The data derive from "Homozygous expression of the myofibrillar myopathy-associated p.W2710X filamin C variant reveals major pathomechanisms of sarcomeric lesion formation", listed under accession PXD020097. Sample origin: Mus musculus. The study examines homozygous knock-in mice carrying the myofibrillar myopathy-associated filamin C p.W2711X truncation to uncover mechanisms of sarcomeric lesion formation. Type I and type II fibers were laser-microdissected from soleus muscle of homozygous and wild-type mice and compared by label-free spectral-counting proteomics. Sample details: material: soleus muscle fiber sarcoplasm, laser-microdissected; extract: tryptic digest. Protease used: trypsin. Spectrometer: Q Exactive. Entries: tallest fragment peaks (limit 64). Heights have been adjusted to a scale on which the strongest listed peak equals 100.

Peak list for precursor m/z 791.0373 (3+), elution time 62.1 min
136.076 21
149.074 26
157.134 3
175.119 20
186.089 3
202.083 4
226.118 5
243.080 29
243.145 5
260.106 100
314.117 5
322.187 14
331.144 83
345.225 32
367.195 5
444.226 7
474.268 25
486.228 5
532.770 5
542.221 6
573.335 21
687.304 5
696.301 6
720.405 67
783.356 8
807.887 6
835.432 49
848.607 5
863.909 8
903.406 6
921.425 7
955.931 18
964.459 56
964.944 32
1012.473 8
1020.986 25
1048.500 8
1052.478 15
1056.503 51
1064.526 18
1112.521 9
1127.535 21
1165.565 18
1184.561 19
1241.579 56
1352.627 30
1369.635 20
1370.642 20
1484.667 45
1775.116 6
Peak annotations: 136.076 is imm. Y; 175.119 is y(1); 186.089 is QG internal; 202.083 is SN internal; 243.080 is b(2)-17; 243.145 is NK internal; 260.106 is b(2); 314.117 is b(3)-17; 331.144 is b(3); 345.225 is y(3); 444.226 is b(4); 474.268 is y(4); 486.228 is NKDQ internal; 573.335 is y(5); 720.405 is y(6); 835.432 is y(7); 863.909 is y(15)^2+; 955.931 is y(17)-17^2+; 1012.473 is y(18)-17^2+; 1020.986 is y(18)^2+; 1056.503 is y(19)^2+; 1112.521 is b(10)-18; 1127.535 is y(9); 1184.561 is y(10); 1241.579 is y(11); 1369.635 is y(12); 1370.642 is y(12) isotope; 1484.667 is y(13)
Candidates, best first:
#1 MQAISNNKDQGGYEDFVEGLR (0.99)
PTMs: none | Chemical formula: C100H155N29O36S | Monoisotopic mass: 2370.0910 Da | Error: -0.4 ppm | Backbone bonds with an ion: 15 of 20 | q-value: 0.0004 | From protein: Myosin light chain 1/3, skeletal muscle isoform (Myl1, P05977) | Position in protein: 111-131 | Organism: Mus musculus | Observed mass: 2370.090 Da | Order not fixed by the main ion series: M1-Q2, S5-N6, N7-K8, Y13-E14, G19-L20